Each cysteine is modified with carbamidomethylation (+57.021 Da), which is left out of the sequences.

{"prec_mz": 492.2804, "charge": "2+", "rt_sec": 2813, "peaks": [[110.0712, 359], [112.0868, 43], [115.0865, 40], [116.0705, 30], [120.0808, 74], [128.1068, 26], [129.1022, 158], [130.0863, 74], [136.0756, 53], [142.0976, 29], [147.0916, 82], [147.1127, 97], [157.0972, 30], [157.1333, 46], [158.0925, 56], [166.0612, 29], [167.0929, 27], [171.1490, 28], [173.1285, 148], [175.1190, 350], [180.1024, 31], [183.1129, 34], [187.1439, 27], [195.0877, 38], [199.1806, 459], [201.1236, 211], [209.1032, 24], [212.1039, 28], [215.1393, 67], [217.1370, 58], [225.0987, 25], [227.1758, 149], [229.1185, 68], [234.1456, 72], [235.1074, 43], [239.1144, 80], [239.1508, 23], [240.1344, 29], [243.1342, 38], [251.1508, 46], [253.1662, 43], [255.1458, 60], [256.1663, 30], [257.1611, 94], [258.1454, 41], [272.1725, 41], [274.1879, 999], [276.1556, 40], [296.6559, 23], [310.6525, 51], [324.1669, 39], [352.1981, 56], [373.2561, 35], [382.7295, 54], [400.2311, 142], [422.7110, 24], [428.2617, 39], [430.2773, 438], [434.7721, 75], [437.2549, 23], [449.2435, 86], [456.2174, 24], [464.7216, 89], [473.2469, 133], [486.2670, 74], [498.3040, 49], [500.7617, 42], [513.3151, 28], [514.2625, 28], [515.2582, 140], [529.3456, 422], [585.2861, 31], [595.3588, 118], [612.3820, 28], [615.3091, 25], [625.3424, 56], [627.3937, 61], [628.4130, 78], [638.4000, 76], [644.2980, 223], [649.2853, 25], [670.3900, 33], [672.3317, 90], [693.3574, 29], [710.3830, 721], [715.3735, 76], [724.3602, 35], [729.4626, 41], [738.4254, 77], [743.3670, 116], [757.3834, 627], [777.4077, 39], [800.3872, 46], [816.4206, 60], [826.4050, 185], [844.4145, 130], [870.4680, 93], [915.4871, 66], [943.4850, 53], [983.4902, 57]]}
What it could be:
  IIIEDQPR (prob. 0.99)
Modified residues: none
Formula: C43H74N12O14
Monoisotopic mass: 982.5447 Da
Precursor mass error: +1.5 ppm
Cleavages seen: 7 of 7
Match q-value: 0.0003
Measured neutral mass: 982.546 Da
Residues the ladder does not order: none
Assignments: y6+ 757.3834, a2+ 199.1806, y1+ 175.1190, y5+ 644.2980, b2+ 227.1758, y3+ 400.2311, y4+ 515.2582, y7+ 870.4680, y2-NH3+ 255.1458, y1-NH3+ 158.0925, immonium R-NH3 112.0868, y2+ 272.1725
Looks chimeric with: VREETGATVVGVVR (3+), giving y2+ 274.1879, y3+ 373.2561, y4+ 430.2773, b4+ 514.2625, y5+ 529.3456, b5+ 615.3091, y6+ 628.4130, b6+ 672.3317, y7+ 729.4626, b7+ 743.3670, b8+ 844.4145, b9+ 943.4850

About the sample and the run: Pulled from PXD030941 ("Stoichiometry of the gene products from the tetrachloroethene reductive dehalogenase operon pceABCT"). Sample species: Dehalobacter restrictus. Peptides were produced with trypsin as the protease. The instrument was Orbitrap Exploris 480, and the fragmentation method was HCD.